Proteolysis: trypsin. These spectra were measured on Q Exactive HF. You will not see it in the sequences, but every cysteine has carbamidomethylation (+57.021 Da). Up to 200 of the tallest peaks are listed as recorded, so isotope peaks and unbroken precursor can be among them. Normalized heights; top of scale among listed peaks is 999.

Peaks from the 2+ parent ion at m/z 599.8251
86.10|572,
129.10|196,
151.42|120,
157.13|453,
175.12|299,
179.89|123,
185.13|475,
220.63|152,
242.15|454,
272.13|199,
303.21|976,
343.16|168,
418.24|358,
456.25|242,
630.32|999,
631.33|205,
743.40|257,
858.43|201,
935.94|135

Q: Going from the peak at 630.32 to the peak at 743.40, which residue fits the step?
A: It works out to 113.08, which fits leucine or isoleucine (L/I) (residue mass 113.08).

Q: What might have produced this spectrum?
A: {"IAGVDIPN[Deamidated]DKR": "secure, 98%"}

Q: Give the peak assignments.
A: immonium L/I at 86.10, a2 at 157.13, y1 at 175.12, b2 at 185.13, b3 at 242.15, int(GVD) at 272.13, y2 at 303.21, y3 at 418.24, b5 at 456.25, y5 at 630.32, y6 at 743.40, y7 at 858.43

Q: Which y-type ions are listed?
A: y1, y2, y3, y5, y6 and y7.

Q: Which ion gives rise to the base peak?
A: At m/z 630.32: y5, corresponding to the last 5 residues (PNDKR), charge 1+.